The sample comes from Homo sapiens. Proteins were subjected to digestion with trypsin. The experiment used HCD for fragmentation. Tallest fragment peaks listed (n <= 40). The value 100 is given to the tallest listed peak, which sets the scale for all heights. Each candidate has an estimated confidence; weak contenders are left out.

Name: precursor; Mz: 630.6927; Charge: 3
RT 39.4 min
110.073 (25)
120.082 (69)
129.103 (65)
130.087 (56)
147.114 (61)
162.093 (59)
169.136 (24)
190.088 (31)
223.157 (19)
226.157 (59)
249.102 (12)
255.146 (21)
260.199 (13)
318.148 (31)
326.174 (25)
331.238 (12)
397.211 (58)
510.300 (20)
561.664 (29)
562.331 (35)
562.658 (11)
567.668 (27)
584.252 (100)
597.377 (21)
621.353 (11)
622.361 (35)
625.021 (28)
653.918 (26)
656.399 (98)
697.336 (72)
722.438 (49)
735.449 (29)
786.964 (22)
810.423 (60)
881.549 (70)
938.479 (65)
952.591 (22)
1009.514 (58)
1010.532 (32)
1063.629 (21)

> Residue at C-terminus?
Lysine (K)

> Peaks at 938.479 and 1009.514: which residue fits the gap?
The difference is 71.035, which corresponds to alanine (A), residue mass 71.037.

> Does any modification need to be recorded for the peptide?
Yes. On the peptide: acetylation on the N-terminus.

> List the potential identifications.
(ac)-FQEHIIQAPKPVEAIK (99%)

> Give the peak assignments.
147.114 y1, 260.199 y2, 331.238 y3, 656.399 y6, 881.549 y8, 952.591 y9, 597.377 y11++, 653.918 y12++, 722.438 y13++, 786.964 y14++, 567.668 y15+++, 190.088 b1, 318.148 b2, 584.252 b4, 697.336 b5, 810.423 b6, 938.479 b7, 1009.514 b8, 129.103 y1-H2O, 130.087 y1-NH3, 1063.629 y10-NH3, 162.093 a1, 625.021 prec-NH3+++, 226.157 int(PK), 326.174 int(PVE), 397.211 int(PVEA), 510.300 int(PVEAI), 622.361 int(PKPVEA), 110.073 H immonium, 120.082 F immonium